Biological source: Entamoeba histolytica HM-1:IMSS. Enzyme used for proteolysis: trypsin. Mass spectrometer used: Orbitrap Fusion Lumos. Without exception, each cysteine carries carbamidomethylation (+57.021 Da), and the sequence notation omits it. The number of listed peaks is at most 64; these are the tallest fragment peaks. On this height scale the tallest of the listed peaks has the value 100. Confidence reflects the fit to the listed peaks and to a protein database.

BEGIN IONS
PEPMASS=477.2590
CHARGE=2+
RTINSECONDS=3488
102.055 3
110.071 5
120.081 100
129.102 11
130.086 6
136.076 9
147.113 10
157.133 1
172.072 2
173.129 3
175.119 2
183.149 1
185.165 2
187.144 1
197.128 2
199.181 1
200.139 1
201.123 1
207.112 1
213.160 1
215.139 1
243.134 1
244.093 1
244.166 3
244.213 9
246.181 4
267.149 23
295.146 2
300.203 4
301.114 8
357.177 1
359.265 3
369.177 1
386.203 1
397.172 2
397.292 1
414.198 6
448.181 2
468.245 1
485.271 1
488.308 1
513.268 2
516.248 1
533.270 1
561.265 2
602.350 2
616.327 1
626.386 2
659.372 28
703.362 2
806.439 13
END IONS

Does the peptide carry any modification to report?
No, none to report.

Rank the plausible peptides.
FFGNELVK - confident

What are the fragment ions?
120.081 -> F immonium, 659.372 -> y6, 267.149 -> a2, 806.439 -> y7, 129.102 -> y1-18, 147.113 -> y1, 301.114 -> internal GNE, 414.198 -> internal GNEL, 130.086 -> y1-17, 246.181 -> y2, 102.055 -> E immonium, 359.265 -> y3, 172.072 -> internal GN, 295.146 -> b2, 448.181 -> internal FGNE, 185.165 -> internal LV-28, 602.350 -> y5, 244.093 -> internal NE, 215.139 -> internal EL-28, 357.177 -> internal NEL, 213.160 -> internal LV, 243.134 -> internal EL, 488.308 -> y4

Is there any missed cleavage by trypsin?
No.